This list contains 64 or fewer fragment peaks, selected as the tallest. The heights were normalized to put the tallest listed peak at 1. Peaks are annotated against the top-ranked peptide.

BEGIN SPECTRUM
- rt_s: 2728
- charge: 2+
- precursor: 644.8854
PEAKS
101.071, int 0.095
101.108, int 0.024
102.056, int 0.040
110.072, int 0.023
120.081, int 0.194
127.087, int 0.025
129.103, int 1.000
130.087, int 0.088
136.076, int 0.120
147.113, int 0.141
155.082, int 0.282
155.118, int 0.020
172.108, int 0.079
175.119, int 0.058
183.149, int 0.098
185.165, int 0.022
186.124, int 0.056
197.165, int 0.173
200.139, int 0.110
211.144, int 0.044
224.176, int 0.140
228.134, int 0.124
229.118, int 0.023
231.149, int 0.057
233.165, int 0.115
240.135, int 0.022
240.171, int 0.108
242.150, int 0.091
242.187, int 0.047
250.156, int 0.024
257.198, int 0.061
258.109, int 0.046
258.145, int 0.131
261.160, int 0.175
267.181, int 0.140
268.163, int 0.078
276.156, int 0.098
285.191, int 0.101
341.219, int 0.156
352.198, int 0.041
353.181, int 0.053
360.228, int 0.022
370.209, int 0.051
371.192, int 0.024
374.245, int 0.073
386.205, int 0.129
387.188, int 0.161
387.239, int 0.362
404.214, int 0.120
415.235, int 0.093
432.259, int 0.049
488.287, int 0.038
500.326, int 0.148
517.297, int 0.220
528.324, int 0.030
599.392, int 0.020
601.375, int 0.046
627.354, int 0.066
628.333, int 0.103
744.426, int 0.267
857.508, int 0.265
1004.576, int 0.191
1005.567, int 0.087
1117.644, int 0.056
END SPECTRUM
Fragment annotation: 147.113 (y1 +K) | 276.156 (y2 +E) | 404.214 (y3 +Q) | 517.297 (y4 +L) | 744.426 (y6 +VQ) | 857.508 (y7 +L) | 1004.576 (y8 +F) | 172.108 (b1 +[+43.0058]-K) | 285.191 (b2 +L) | 432.259 (b3 +F) | 129.103 (y1-H2O) | 130.087 (y1-NH3) | 258.145 (y2-H2O) | 386.205 (y3-H2O) | 387.188 (y3-NH3) | 628.333 (y5-NH3) | 267.181 (b2-H2O) | 268.163 (b2-NH3) | 415.235 (b3-NH3) | 528.324 (b4-NH3) | 257.198 (a2) | 200.139 (internal-VQ-CO) | 228.134 (internal-VQ) | 233.165 (internal-LF-CO) | 242.150 (internal-QL) | 258.109 (internal-QE) | 261.160 (internal-LF) | 341.219 (internal-LVQ) | 353.181 (internal-LQE-H2O) | 360.228 (internal-FLV) | 370.209 (internal-QLQ) | 371.192 (internal-LQE) | 374.245 (internal-LFL) | 488.287 (internal-FLVQ) | 101.071 (imm. Q) | 101.108 (imm. K) | 102.056 (imm. E) | 120.081 (imm. F)
Ranking:
- [+43.0058]-KLFLVQLQEK, high, 99%
Modified residues: carbamylation on the N-terminus
Monoisotopic mass: 1287.7551 Da
Mass error: +0.9 ppm
Share of listed intensity explained: 70%
Bond coverage: 8 of 9

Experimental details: Species sampled: Homo sapiens. The peptides come from proteins digested with trypsin. For these spectra the fragmentation method was HCD.